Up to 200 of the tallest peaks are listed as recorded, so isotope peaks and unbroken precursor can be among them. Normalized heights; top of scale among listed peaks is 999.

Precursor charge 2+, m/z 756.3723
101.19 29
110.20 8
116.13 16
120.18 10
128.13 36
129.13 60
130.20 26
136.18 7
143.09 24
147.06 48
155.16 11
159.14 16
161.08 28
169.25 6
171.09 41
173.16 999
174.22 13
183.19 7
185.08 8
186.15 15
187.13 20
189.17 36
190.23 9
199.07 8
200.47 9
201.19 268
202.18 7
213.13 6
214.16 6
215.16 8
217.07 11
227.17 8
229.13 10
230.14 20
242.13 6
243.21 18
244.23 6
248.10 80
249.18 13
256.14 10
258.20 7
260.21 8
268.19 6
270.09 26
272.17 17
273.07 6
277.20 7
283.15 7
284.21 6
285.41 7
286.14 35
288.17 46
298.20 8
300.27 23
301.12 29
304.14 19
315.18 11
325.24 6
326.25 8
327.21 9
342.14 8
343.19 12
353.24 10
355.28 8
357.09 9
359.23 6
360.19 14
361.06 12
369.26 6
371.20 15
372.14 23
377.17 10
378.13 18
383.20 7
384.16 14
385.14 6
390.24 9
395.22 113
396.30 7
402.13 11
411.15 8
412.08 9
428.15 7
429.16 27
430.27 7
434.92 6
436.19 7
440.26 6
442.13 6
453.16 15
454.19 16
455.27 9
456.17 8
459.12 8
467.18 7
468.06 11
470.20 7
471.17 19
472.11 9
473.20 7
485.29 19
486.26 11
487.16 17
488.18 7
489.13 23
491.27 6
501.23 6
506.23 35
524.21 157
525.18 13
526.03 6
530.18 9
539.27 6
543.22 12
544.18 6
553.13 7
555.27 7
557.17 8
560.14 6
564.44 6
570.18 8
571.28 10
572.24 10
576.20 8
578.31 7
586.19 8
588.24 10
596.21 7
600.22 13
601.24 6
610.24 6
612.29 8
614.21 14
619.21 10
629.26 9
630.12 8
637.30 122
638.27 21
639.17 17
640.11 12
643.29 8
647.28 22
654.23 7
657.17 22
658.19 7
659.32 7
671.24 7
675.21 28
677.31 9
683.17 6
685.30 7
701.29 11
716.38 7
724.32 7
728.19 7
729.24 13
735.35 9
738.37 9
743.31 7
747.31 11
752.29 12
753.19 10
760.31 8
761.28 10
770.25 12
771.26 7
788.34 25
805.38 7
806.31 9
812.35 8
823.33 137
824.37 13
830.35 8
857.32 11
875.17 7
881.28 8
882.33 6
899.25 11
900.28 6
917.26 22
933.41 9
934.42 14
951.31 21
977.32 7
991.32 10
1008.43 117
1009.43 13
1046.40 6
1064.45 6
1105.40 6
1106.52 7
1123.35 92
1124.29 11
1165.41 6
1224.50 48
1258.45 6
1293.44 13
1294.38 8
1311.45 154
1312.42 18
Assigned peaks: 147.06 y1, 248.10 y2, 395.22 y3, 524.21 y4, 637.30 y5, 823.33 y6, 951.31 y7, 1008.43 y8, 1123.35 y9, 1224.50 y10, 1311.45 y11, 201.19 b2, 288.17 b3, 129.13 y1-H2O, 506.23 y4-H2O, 647.28 y11-H2O++, 270.09 b3-H2O, 372.14 b4-NH3, 173.16 a2, 396.30 y3 isotope, 525.18 y4 isotope, 638.27 y5 isotope, 824.37 y6 isotope, 1009.43 y8 isotope, 1124.29 y9 isotope, 1312.42 y11 isotope
Top hit: TVSTDGQWLEFTK (99%)
Theoretical neutral mass: 1510.7304 Da; Precursor error: -0.2 ppm; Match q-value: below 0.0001; Observed mass: 1510.730 Da

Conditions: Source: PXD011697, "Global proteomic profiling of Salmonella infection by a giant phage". Origin (species): Salmonella phage SPN3US. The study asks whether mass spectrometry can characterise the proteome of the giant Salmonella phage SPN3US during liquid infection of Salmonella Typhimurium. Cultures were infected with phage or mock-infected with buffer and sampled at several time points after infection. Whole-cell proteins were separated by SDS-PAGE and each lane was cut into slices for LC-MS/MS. Sample details: material: cells; medium: M9CA medium with glucose. The digestion used trypsin. The experiment used Orbitrap Fusion Lumos as its mass spectrometer. Fragment masses are of low resolution, good to about 0.5 m/z.